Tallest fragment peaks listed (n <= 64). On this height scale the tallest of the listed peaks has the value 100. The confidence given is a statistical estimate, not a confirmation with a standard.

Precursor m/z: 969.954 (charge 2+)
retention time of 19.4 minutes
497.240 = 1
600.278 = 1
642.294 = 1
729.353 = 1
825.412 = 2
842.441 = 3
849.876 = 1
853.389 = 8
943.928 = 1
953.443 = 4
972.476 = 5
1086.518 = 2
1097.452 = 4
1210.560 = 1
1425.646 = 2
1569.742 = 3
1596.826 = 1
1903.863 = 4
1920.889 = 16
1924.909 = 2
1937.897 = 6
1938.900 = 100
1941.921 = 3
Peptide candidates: {"QLQGSSQIEDPNSTFC[Carbamidomethyl]K": "highly likely, 90%"}
Modified residues: carbamidomethylation on C16
Formula: C80H127N23O31S
Monoisotopic mass: 1937.8789 Da
Bond coverage: 5 of 16
Residues the ladder does not order: Q1-S5, S6-Q7, E9-D10, P11-N12, S13-K17
Fragment ions: 642.294 [y5] | 853.389 [y7] | 1097.452 [y9] | 1210.560 [y10] | 1425.646 [y12] | 729.353 [b7] | 842.441 [b8] | 1086.518 [b10] | 497.240 [b5-NH3] | 825.412 [b8-NH3] | 1938.900 [precursor]

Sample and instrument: The sample under study is from Phytophthora nicotianae. Recorded for this sample: material: zoospore flagella membrane fraction; time: zoospore stage; medium: V8 liquid medium, then 2% water agar for 7 days, zoospores released in water; extract: membrane-enriched (Mem-PER), SDS-PAGE gel band in-gel tryptic digest. Proteins were proteolysed with trypsin. The experiment used timsTOF Pro as its mass spectrometer.